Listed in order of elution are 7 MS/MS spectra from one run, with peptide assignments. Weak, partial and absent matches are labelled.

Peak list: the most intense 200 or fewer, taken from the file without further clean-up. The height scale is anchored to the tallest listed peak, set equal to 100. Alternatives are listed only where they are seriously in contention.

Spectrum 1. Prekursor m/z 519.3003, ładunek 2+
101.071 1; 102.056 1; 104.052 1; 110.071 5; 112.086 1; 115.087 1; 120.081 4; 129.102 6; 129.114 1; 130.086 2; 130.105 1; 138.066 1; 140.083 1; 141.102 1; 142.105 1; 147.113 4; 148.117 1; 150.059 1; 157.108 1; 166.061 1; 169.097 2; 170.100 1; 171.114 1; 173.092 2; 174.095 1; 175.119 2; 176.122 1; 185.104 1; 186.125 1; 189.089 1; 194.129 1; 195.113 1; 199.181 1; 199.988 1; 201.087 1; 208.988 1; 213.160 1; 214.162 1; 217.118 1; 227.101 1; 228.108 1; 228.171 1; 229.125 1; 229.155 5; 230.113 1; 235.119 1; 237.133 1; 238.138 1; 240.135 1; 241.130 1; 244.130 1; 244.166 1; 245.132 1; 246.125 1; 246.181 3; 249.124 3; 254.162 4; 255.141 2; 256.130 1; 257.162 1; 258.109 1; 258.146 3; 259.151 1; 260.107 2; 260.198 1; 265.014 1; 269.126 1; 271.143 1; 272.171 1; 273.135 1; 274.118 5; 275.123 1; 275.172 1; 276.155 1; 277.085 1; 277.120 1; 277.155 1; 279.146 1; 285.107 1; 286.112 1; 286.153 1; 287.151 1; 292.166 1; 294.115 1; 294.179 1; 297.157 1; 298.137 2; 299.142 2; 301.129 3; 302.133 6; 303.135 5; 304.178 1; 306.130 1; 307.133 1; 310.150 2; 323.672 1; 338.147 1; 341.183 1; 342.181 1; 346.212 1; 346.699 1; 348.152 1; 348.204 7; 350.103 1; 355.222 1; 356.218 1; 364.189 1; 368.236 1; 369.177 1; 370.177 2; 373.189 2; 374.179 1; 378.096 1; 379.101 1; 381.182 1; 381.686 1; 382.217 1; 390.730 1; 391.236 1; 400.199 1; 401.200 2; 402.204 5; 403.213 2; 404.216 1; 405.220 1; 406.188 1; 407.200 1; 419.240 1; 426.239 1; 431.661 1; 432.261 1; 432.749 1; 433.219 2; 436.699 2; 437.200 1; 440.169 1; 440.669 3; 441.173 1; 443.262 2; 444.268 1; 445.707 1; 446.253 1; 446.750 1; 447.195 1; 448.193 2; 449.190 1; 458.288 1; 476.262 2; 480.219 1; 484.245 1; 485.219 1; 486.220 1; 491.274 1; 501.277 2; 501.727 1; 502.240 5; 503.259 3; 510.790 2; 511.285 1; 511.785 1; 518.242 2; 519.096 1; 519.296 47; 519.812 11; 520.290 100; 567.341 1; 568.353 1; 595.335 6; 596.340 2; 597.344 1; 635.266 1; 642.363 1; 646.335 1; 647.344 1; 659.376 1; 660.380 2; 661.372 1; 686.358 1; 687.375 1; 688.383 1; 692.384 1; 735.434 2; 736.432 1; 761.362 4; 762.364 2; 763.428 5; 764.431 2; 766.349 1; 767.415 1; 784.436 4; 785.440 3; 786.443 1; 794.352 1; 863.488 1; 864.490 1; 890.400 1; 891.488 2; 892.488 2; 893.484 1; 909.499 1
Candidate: PRPPFPAQK, 0.95
Observed mass: 1036.586 Da
Fragment assignments:
mz,ion
101.071,immonium Q
112.086,immonium R-NH3
120.081,immonium F
129.102,y1-H2O
129.114,immonium R
130.086,y1-NH3
130.105,y1-H2O isotope
147.113,y1
148.117,y1 isotope
237.133,b2-NH3
254.162,b2
257.162,y2-H2O
258.146,y2-NH3
259.151,y2-NH3 isotope
275.172,y2
297.157,internal PAQ
342.181,internal PPF
346.212,y3
346.699,b6(2+)
382.217,b7(2+)
426.239,y4-NH3
443.262,y4
444.268,y4 isotope
510.790,p-NH3(2+)
519.296,p(2+)
567.341,a5
595.335,b5
596.340,b5 isotope
597.344,b5 2nd isotope
692.384,b6
735.434,a7
736.432,a7 isotope
763.428,b7
764.431,b7 isotope
767.415,y7-NH3
784.436,y7
785.440,y7 isotope
786.443,y7 2nd isotope
863.488,a8
864.490,a8 isotope
891.488,b8
892.488,b8 isotope
893.484,b8 2nd isotope

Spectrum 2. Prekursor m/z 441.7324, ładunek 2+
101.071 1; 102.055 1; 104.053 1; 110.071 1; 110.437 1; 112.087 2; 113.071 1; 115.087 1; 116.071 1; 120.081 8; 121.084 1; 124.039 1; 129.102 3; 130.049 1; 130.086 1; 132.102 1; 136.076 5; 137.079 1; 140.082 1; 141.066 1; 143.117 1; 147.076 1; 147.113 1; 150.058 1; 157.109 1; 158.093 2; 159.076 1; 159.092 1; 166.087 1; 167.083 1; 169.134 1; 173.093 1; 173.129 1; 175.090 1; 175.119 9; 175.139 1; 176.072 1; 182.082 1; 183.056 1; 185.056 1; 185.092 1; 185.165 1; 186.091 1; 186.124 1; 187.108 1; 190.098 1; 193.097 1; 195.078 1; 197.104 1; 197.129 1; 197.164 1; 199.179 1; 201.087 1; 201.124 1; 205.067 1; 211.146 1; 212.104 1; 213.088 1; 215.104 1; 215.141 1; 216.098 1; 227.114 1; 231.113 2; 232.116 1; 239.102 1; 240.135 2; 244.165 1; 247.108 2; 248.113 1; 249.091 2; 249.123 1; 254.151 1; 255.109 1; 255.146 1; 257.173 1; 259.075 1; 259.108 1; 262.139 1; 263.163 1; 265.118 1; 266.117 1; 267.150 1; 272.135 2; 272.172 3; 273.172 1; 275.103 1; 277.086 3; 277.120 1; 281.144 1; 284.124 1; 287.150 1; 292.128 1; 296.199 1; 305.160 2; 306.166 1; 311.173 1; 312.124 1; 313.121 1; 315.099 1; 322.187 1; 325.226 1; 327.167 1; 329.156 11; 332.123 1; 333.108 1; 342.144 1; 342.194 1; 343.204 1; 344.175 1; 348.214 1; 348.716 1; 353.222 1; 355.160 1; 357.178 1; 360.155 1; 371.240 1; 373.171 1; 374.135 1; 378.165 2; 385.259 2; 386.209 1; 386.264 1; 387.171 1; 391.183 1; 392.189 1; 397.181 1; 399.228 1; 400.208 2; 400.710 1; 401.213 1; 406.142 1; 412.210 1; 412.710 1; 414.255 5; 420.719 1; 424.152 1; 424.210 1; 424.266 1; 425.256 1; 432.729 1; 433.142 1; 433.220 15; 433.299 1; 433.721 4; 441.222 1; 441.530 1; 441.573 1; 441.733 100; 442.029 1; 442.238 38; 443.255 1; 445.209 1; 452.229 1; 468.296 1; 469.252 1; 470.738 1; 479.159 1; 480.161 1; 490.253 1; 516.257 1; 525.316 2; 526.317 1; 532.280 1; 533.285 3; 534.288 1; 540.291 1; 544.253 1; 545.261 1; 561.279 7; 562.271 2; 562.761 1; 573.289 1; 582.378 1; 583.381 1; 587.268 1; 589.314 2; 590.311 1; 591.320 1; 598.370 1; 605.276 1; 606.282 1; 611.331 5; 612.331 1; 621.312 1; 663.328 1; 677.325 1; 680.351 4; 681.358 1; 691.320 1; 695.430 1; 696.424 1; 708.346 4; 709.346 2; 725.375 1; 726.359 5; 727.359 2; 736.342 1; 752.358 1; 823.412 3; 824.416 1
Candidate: RDAAFFR, 0.99
Observed mass: 881.450 Da
Fragment assignments:
mz,ion
112.087,immonium R-NH3
120.081,immonium F
121.084,immonium F isotope
157.109,y1-H2O
158.093,y1-NH3
175.119,y1
255.109,b2-NH3
262.139,y4-NH3(2+)
272.135,b2
281.144,b5(2+)
305.160,y2-NH3
306.166,y2-NH3 isotope
322.187,y2
397.181,b4-NH3
432.729,p-H2O(2+)
433.220,p-NH3(2+)
433.721,p-NH3(2+) isotope
441.733,p(2+)
442.238,p(2+) isotope
452.229,y3-NH3
469.252,y3
533.285,a5
534.288,a5 isotope
540.291,y4
544.253,b5-NH3
545.261,b5-NH3 isotope
561.279,b5
611.331,y5
612.331,y5 isotope
680.351,a6
681.358,a6 isotope
691.320,b6-NH3
708.346,b6
709.346,b6 isotope
726.359,y6
727.359,y6 isotope

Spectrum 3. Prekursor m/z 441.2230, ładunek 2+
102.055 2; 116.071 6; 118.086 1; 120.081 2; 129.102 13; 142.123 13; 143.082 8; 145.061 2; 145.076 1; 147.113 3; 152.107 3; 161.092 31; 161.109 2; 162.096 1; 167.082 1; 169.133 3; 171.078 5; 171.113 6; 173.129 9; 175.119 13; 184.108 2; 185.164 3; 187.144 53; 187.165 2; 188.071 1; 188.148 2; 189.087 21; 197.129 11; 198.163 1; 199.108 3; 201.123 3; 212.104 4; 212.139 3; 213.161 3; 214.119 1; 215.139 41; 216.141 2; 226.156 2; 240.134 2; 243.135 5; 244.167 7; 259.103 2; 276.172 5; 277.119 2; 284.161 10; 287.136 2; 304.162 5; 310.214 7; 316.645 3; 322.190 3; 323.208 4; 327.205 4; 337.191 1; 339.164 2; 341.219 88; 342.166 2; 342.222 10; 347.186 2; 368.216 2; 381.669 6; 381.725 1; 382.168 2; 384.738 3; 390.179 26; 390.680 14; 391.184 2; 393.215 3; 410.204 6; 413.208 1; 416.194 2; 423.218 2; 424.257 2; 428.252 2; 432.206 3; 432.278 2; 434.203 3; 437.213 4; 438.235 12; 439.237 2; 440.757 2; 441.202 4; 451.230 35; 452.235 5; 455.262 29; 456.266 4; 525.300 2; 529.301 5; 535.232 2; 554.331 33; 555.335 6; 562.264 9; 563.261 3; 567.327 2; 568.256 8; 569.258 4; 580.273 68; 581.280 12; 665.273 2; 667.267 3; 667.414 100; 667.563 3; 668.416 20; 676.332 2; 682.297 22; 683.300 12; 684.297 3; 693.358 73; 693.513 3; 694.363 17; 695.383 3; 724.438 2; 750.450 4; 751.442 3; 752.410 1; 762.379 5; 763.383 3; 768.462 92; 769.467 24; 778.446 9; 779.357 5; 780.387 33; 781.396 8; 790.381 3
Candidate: TSLEFER, 0.99
Observed mass: 880.431 Da
Fragment assignments:
mz,ion
102.055,immonium E
120.081,immonium F
161.092,a2
162.096,a2 isotope
171.078,b2-H2O
175.119,y1
189.087,b2
284.161,b3-H2O
287.136,y2-NH3
304.162,y2
347.186,y5(2+)
413.208,b4-H2O
434.203,y3-NH3
451.230,y3
452.235,y3 isotope
562.264,y4-H2O
580.273,y4
581.280,y4 isotope
676.332,y5-NH3
693.358,y5
694.363,y5 isotope
762.379,y6-H2O
763.383,y6-H2O isotope
780.387,y6
781.396,y6 isotope

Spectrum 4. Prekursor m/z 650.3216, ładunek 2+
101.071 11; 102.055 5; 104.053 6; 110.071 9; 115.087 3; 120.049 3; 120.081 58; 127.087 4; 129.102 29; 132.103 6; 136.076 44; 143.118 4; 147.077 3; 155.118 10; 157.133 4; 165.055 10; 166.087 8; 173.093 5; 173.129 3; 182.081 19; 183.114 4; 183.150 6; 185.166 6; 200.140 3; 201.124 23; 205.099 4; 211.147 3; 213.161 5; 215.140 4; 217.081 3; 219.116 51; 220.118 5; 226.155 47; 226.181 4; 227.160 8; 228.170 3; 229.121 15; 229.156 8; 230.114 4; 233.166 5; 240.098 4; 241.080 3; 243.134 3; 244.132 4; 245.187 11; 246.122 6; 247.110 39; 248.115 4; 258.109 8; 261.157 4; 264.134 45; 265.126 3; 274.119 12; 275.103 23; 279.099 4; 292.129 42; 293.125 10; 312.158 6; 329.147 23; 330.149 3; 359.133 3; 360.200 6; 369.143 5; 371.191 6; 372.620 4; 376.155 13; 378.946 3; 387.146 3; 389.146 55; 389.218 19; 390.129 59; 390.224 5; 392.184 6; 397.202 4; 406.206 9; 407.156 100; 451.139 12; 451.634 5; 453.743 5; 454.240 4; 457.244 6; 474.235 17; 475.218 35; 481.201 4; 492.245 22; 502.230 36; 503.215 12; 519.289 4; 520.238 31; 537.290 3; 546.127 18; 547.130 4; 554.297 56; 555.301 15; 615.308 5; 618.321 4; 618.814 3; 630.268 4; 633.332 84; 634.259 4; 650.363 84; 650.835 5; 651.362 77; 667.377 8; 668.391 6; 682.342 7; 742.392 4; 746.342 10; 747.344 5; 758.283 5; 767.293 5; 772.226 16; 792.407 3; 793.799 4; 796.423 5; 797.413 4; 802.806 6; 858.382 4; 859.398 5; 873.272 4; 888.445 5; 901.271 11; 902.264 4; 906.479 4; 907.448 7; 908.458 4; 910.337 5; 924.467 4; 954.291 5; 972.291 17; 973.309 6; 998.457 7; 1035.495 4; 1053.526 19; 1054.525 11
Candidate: M[+15.9949]VEQELPKYF, 0.99
Observed mass: 1298.629 Da
Fragment assignments:
mz,ion
101.071,immonium Q
102.055,immonium E
104.053,immonium M
120.049,a1
120.081,immonium F
136.076,immonium Y
166.087,y1
183.114,b2-CH4SO
219.116,a2
220.118,a2 isotope
247.110,b2
248.115,b2 isotope
329.147,y2
330.149,y2 isotope
371.191,internal QEL
376.155,b3
389.218,internal PKY
390.224,internal PKY isotope
453.743,y7-H2O(2+)
457.244,y3
554.297,y4
555.301,y4 isotope
618.321,p-CH4SO(2+)
667.377,y5
682.342,b6-CH4SO
746.342,b6
747.344,b6 isotope
796.423,y6
906.479,y7-H2O
907.448,y7-NH3
908.458,y7-NH3 isotope
924.467,y7
1035.495,y8-H2O
1053.526,y8
1054.525,y8 isotope

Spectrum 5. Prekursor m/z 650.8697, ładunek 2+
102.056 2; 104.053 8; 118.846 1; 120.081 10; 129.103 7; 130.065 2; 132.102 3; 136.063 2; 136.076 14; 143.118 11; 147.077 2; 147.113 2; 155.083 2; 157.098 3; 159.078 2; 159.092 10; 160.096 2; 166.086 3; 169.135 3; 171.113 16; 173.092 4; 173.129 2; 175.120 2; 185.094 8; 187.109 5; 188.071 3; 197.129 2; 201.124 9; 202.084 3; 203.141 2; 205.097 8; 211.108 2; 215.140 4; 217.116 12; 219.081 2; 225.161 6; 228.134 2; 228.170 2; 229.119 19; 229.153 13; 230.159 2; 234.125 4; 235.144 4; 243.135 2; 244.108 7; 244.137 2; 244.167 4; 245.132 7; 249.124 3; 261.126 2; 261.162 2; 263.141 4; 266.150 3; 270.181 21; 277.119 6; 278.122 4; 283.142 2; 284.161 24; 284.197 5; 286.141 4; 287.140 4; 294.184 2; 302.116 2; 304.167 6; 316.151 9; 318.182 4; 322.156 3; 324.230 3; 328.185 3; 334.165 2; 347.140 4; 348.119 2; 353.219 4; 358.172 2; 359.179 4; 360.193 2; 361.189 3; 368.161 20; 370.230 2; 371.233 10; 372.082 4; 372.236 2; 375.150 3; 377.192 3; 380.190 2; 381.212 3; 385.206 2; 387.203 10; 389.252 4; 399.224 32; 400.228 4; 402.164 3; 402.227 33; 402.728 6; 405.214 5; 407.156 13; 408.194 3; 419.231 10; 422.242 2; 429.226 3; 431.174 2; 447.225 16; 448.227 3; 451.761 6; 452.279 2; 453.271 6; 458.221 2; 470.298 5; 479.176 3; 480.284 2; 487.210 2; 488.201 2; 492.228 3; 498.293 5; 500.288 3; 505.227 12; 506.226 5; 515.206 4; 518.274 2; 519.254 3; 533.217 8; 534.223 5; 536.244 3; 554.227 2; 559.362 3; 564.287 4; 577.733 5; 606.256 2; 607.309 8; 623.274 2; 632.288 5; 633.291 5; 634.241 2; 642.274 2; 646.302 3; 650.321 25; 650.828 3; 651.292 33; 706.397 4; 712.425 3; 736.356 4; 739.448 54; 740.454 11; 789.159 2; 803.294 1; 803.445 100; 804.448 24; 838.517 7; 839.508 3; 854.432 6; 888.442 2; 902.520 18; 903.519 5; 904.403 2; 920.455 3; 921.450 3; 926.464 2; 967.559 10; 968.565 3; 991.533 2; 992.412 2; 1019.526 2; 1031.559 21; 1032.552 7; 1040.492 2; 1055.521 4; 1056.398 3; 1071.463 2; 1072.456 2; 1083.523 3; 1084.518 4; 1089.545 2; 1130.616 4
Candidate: GLVEVPM[+15.9949]GITLR, 0.98
Observed mass: 1299.725 Da
Fragment assignments:
mz,ion
102.056,immonium E
104.053,immonium M
143.118,a2
171.113,b2
175.120,y1
270.181,b3
302.116,internal PM[+15.9949]G
328.185,internal VEV
370.230,y7-CH4SO(2+)
371.233,a4
372.236,a4 isotope
381.212,b4-H2O
389.252,y3
399.224,b4
400.228,b4 isotope
402.227,y7(2+)
402.728,y7(2+) isotope
451.761,y8(2+)
470.298,a5
480.284,b5-H2O
498.293,b5
559.362,y5
706.397,y6
739.448,y7-CH4SO
740.454,y7-CH4SO isotope
803.445,y7
804.448,y7 isotope
838.517,y8-CH4SO
902.520,y8
903.519,y8 isotope
967.559,y9-CH4SO
968.565,y9-CH4SO isotope
1031.559,y9
1130.616,y10

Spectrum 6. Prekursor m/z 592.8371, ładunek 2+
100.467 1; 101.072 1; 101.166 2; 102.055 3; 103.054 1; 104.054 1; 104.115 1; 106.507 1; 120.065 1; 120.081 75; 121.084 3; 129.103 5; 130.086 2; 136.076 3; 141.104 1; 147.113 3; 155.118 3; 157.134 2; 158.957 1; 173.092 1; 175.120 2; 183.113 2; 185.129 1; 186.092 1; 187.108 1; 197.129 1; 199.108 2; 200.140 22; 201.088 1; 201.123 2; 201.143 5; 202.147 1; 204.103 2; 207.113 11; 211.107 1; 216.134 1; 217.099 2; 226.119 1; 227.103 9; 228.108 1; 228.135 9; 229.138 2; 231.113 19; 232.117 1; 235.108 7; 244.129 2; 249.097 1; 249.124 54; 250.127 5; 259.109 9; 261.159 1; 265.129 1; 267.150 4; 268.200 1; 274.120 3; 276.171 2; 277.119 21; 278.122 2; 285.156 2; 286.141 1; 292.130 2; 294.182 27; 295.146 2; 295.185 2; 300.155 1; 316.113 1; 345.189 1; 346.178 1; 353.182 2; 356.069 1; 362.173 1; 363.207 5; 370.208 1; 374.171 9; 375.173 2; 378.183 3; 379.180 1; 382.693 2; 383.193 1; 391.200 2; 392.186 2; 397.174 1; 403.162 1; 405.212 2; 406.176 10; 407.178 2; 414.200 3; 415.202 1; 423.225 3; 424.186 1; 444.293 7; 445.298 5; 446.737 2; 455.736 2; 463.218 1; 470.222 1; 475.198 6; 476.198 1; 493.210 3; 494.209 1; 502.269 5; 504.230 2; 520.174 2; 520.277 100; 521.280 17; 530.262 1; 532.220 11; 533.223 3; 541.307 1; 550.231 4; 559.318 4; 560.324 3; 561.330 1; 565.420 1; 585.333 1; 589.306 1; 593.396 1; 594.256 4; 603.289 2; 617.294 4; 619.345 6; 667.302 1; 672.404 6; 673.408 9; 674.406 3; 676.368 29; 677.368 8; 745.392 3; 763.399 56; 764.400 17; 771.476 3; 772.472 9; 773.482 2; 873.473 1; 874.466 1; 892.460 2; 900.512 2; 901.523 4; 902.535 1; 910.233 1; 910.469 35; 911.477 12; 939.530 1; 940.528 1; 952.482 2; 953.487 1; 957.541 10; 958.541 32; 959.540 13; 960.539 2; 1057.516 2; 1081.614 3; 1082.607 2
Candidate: NLGEVIDGVIR, 0.90
Observed mass: 1183.660 Da
Fragment assignments:
mz,ion
102.055,immonium E
175.120,y1
200.140,a2
201.143,a2 isotope
202.147,a2 2nd isotope
211.107,b2-NH3
228.135,b2
229.138,b2 isotope
267.150,b3-H2O
285.156,b3
397.174,b4-NH3
414.200,b4
415.202,b4 isotope
444.293,y4
541.307,y5-H2O
559.318,y5
672.404,y6
771.476,y7
900.512,y8
939.530,y9-H2O
957.541,y9

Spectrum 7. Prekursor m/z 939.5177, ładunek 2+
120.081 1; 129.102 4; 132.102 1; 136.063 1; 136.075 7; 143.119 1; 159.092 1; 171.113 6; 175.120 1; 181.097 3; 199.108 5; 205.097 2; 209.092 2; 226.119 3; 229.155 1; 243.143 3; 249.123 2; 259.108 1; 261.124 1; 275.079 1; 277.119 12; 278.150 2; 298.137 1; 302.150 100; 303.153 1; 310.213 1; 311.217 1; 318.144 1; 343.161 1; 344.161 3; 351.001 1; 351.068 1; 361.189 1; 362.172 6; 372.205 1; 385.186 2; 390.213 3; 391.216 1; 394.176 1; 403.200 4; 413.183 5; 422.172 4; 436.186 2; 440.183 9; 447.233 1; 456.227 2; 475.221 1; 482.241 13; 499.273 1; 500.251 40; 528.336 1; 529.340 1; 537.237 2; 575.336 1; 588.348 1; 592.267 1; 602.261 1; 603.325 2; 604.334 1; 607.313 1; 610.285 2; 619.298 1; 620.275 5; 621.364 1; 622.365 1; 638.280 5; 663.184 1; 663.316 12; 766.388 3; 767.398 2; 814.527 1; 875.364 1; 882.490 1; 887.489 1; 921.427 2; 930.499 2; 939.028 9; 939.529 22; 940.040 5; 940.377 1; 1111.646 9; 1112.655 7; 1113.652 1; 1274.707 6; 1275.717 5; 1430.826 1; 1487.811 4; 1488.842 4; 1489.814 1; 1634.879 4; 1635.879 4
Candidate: NKFGGVYPAEIIAQTLR picked at isotope +1, 0.75
Observed mass: 1877.021 Da (M+1 peak)
Fragment assignments:
mz,ion
120.081,immonium F
136.075,immonium Y
175.120,y1
226.119,b2-NH3
243.143,b2
372.205,b3-H2O
390.213,b3
391.216,b3 isotope
447.233,b4
588.348,y5
603.325,b6
604.334,b6 isotope
766.388,b7
814.527,y7
930.499,p-NH3(2+)
1111.646,y10
1112.655,y10 isotope
1113.652,y10 2nd isotope
1274.707,y11
1275.717,y11 isotope
1430.826,y13
1487.811,y14
1634.879,y15
1635.879,y15 isotope

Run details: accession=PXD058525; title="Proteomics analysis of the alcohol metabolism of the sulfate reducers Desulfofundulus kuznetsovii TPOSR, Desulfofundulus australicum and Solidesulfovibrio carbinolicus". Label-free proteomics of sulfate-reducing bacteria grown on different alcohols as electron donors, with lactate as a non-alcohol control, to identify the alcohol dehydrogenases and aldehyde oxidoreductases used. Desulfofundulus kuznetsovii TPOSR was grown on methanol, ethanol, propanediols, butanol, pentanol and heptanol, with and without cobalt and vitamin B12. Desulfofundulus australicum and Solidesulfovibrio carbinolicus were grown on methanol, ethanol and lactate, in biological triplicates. Experimental condition: organism: Desulfofundulus kuznetsovii; strain: TPOSR; material: cells; genotype: wild type; treatment: electron donor: lactate (control); dose: 20 mM; time: mid-exponential phase; setting: 55 °C. Cleavage enzyme: trypsin. Fragmentation by HCD; spectra measured on Orbitrap Exploris 480.